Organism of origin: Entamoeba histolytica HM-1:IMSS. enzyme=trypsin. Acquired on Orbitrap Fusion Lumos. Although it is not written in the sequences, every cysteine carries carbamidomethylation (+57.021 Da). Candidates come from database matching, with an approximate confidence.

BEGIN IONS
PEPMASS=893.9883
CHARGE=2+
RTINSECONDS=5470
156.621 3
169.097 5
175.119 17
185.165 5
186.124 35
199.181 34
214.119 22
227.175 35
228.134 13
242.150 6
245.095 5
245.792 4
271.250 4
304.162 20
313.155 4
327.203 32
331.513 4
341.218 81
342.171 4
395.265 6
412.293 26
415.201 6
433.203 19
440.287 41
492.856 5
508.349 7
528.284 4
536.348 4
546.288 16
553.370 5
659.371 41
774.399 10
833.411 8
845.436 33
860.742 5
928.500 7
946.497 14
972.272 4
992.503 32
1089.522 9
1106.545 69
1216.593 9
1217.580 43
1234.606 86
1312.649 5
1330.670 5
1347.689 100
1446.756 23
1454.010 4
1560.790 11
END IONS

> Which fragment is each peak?
175.119 = y1 +R; 304.162 = y2 +E; 433.203 = y3 +E; 546.288 = y4 +I; 659.371 = y5 +I; 774.399 = y6 +D; 845.436 = y7 +A; 992.503 = y8 +F; 1106.545 = y9 +N; 1234.606 = y10 +Q; 1347.689 = y11 +L; 1446.756 = y12 +V; 1560.790 = y13 +N; 227.175 = b2 +LL; 341.218 = b3 +N; 440.287 = b4 +V; 553.370 = b5 +L; 1089.522 = y9-NH3; 1216.593 = y10-H2O; 1217.580 = y10-NH3; 1330.670 = y11-NH3; 536.348 = b5-NH3; 199.181 = a2; 412.293 = a4; 186.124 = internal NV-CO; 214.119 = internal NV; 228.134 = internal LN; 242.150 = internal LQ; 327.203 = internal LNV

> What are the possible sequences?
1. LLNVLQNFADIIEER, high

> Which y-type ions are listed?
y1, y2, y3, y4, y5, y6, y7, y8, y9, y10, y11, y12 and y13.

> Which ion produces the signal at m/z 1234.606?
The annotation at m/z 1234.606 is y10, which stands for the last 10 residues (QNFADIIEER), charge 1+.